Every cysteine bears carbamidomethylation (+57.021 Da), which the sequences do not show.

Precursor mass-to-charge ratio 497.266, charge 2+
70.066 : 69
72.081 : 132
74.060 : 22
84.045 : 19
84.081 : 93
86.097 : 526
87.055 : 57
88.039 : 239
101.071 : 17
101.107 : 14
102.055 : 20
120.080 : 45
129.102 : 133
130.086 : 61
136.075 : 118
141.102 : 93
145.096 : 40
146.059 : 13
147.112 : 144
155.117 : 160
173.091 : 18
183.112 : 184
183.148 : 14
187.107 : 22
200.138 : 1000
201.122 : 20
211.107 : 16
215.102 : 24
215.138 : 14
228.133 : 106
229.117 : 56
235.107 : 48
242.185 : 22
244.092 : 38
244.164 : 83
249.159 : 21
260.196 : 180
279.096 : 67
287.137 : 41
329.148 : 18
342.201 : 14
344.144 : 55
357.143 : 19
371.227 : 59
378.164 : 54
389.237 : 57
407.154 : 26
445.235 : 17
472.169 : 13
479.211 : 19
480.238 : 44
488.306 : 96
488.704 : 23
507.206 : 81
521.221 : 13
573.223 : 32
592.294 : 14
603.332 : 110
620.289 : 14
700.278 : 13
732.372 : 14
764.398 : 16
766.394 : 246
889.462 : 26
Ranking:
1) NIYDVELK (99%)
Modifications: none
Chemical formula: C45H72N10O15
Explained intensity: 76%
Bonds covered: 6 of 7
Observed mass: 992.517 Da
Residues whose order the peaks leave open: N1-I2
Annotated peaks:
| m/z | ion |
|---|---|
| 72.08 | Imm-V |
| 84.05 | Imm-E-H2O |
| 84.08 | Imm-K-NH3 |
| 86.10 | Imm-L/I |
| 87.06 | a1 |
| 88.04 | Imm-D |
| 101.11 | Imm-K |
| 102.06 | Imm-E |
| 129.10 | y1-H2O |
| 130.09 | y1-NH3 |
| 136.08 | Imm-Y |
| 147.11 | y1 |
| 187.11 | int(DV-CO) |
| 200.14 | a2 |
| 201.12 | int(VE-CO) |
| 211.11 | b2-NH3 |
| 215.10 | int(DV) |
| 228.13 | b2 |
| 229.12 | int(VE) |
| 242.19 | y2-H2O |
| 260.20 | y2 |
| 279.10 | int(YD) |
| 342.20 | int(VEL) |
| 344.14 | int(DVE) |
| 371.23 | y3-H2O |
| 378.16 | int(YDV) |
| 389.24 | y3 |
| 488.31 | y4 |
| 507.21 | int(YDVE) |
| 603.33 | y5 |
| 766.39 | y6 |

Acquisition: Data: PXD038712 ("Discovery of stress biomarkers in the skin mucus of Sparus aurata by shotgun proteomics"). The sample was sourced from Sparus aurata. Experimental condition: material: skin mucus; treatment: hypoxia. Cleaved with trypsin. Instrument | Q Exactive.